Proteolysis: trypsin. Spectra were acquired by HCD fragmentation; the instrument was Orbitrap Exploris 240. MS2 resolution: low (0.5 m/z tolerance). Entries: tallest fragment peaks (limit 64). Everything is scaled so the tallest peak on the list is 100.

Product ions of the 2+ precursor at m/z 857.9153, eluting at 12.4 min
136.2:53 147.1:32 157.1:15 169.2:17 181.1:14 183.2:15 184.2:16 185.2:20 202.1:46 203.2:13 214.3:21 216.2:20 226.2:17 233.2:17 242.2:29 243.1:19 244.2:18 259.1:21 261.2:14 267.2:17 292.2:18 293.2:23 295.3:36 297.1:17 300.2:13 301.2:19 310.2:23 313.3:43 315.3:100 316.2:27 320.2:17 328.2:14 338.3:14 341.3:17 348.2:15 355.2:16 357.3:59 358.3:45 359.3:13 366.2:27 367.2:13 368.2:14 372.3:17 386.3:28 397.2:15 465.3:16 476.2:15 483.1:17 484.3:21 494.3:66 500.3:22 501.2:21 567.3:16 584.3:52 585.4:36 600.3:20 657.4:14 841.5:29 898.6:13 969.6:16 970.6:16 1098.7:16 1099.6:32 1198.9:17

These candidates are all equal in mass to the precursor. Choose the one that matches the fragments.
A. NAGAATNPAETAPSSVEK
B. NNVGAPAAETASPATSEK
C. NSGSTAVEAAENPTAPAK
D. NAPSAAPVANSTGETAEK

The answer is NSGSTAVEAAENPTAPAK, option C.

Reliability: 99%
Peaks accounted for: y1 at 147.1, b2-H2O at 184.2, b2-NH3 at 185.2, b2 at 202.1, b3-NH3 at 242.2, b3 at 259.1, y3 at 315.3, b4-H2O at 328.2, y4-H2O at 368.2, y4 at 386.3, b6-H2O at 500.3, y6-NH3 at 567.3, y6 at 584.3, b7-NH3 at 600.3, y9 at 898.6, y10 at 969.6, y11 at 1098.7